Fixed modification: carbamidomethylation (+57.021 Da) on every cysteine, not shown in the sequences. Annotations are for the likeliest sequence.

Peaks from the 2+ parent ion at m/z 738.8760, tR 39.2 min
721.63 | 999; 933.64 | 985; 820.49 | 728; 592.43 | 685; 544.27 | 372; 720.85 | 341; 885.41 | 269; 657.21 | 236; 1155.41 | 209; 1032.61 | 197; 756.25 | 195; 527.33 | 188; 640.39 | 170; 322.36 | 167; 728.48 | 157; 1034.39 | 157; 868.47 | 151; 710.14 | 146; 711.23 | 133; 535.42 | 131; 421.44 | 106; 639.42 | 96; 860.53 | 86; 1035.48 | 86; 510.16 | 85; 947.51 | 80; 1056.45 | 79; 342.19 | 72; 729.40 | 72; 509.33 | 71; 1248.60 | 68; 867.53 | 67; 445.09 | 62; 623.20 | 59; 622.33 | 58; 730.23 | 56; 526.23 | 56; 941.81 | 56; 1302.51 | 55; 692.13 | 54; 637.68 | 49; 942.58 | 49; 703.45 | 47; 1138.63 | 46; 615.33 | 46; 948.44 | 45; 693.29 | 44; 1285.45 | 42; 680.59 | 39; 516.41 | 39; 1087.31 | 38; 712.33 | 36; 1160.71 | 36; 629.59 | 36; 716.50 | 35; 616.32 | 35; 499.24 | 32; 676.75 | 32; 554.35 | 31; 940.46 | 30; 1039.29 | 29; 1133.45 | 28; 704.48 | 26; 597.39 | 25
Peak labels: 322.36 y2, 421.44 y3, 535.42 y4, 592.43 y5, 721.63 y6, 820.49 y7, 933.64 y8, 1032.61 y9, 1160.71 y10, 445.09 b4, 544.27 b5, 657.21 b6, 756.25 b7, 885.41 b8, 1056.45 b10, 1155.41 b11, 1302.51 b12, 703.45 y6-H2O, 526.23 b5-H2O, 527.33 b5-NH3, 639.42 b6-H2O, 640.39 b6-NH3, 867.53 b8-H2O, 868.47 b8-NH3, 1138.63 b11-NH3, 516.41 a5, 728.48 a7
Best match: SDNQVLVEGNVFR (0.99)
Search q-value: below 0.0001
Order not shown by the fragments: S1-N3

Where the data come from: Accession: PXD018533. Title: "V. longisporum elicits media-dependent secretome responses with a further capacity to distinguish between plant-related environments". organism=Verticillium longisporum. The sample: strain: Vl43; material: culture supernatant (exoproteome); medium: simulated xylem medium; time: 4 days in test medium after 4 days pre-culture. Digestion enzyme: trypsin. Run on LTQ Orbitrap Velos, fragmented with CID. Expect fragment mass errors of up to 0.5 m/z.